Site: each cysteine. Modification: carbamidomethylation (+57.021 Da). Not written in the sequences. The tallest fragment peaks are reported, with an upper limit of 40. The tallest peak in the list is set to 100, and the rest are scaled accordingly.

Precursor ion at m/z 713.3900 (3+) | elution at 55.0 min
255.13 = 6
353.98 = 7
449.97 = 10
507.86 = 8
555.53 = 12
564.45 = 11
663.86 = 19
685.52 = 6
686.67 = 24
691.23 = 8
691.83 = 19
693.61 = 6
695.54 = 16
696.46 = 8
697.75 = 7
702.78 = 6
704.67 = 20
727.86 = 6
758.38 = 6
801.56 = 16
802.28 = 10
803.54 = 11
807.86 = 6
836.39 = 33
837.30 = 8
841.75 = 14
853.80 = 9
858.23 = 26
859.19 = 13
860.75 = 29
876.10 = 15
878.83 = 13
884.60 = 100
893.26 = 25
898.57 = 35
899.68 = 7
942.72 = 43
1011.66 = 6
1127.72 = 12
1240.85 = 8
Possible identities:
- [+26.0157]-VEVIGCSRSLLPDPVETLK - 75%
Peak identities:
- y17(2+), 942.72
- y8, 898.57
- y15(2+), 836.39
- y16(2+), 893.26
- y6, 686.67
- y7, 801.56
- b10-H2O(2+), 555.53
- b10, 1127.72
- b10(2+), 564.45
- y8(2+), 449.97
- b11, 1240.85
- b9(2+), 507.86
- y8 13C, 899.68
- y14(2+), 807.86
- b2, 255.13
- y9, 1011.66
- y13(2+), 727.86

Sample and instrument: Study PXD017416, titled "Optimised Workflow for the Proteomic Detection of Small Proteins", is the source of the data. The sample is from Bacillus subtilis subsp. subtilis str. 168. It compares small protein enrichment on small-pore solid phase material, alternative proteases to trypsin (Lys-C, Arg-C, chymotrypsin) and a proteogenomic search database, and applies the protocol to cells grown under 14 conditions. The sample: strain: 168 trp+; material: cells (intracellular proteins); extract: Lys-C digest; method: LTQ Orbitrap Elite, CID. Digested with trypsin. Fragmentation by CID. Fragment tolerance: 0.5 m/z.